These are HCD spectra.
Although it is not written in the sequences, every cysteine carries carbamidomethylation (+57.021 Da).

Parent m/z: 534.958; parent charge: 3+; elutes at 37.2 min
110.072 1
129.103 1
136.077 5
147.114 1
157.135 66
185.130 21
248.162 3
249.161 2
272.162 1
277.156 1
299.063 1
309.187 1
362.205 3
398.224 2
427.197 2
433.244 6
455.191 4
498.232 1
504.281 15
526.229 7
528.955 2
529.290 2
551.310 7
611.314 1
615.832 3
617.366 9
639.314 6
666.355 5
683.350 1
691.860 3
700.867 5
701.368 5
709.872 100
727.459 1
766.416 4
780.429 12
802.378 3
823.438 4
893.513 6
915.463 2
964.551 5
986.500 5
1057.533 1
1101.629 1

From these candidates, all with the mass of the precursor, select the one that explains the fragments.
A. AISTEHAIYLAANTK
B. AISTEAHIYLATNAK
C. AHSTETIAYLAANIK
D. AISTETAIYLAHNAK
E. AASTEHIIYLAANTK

Chosen: A (AISTEHAIYLAANTK).

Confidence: very strong
Fragment ions: y13²⁺ = 709.87 | a2 = 157.14 | b2 = 185.13 | y5 = 504.28 | y7 = 780.43 | y6 = 617.37 | y10²⁺ = 551.31 | b6 = 639.31 | y4 = 433.24 | y8 = 893.51 | imm Y = 136.08 | y13-H2O²⁺ 13C = 701.37 | b9 = 986.50 | y9 = 964.55 | y13-H2O²⁺ = 700.87 | y12²⁺ = 666.36 | b8 = 823.44 | internal STEH = 455.19 | y14²⁺ = 766.42 | y11²⁺ = 615.83 | y3 = 362.21 | y2 = 248.16 | precursor-H2O³⁺ 13C = 529.29 | internal IY-CO = 249.16 | precursor-H2O³⁺ = 528.96 | imm H = 110.07 | y1 = 147.11 | b3 = 272.16 | y6²⁺ = 309.19 | y1-H2O = 129.10 | a6 = 611.31 | internal IY = 277.16